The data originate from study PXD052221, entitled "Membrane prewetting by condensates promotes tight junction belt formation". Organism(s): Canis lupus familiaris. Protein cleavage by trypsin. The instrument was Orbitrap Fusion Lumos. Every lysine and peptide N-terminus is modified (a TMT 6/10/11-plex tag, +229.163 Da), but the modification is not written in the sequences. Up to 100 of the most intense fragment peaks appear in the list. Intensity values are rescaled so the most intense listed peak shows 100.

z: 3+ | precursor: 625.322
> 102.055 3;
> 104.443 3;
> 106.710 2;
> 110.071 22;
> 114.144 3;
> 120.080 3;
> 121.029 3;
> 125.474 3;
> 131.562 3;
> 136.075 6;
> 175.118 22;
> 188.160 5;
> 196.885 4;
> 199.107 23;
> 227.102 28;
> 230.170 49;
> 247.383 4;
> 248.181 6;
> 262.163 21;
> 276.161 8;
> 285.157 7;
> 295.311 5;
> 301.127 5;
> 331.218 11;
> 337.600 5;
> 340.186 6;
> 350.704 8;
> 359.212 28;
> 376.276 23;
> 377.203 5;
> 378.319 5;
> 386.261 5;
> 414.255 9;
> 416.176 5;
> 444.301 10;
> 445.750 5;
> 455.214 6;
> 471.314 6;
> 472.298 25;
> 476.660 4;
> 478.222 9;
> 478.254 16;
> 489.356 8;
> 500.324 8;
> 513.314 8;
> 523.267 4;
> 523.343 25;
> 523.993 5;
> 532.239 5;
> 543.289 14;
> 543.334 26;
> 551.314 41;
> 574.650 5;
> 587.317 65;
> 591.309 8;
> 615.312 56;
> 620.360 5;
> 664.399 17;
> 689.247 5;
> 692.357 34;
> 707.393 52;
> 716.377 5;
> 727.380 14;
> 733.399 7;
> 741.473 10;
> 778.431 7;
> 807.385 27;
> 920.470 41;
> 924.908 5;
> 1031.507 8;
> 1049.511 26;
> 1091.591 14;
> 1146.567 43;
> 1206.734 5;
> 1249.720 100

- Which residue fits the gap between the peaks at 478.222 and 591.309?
  The gap amounts to 113.087; the matching residue is leucine or isoleucine (L/I) at residue mass 113.084.

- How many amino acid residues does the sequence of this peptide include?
  The peptide is 14 residues long.

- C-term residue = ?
  Arginine, symbol R.

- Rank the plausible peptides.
  M[+15.9949]THLPELDTLSSER
Confidence in the match: 0.99
Also possible: none close

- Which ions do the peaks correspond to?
  y1+	175.118
y4+	478.222
y5+	591.309
y6+	692.357
y7+	807.385
y8+	920.470
y9+	1049.511
y10+	1146.567
b1+	377.203
b2+	478.254
b3+	615.312
y9-H2O+	1031.507
b2-CH4SO+	414.255
b3-CH4SO+	551.314
b4-CH4SO+	664.399
a3+	587.317
internal-LPE	340.186
internal-PELD	455.214
imm(E)	102.055
imm(H)	110.071
whole tag	230.170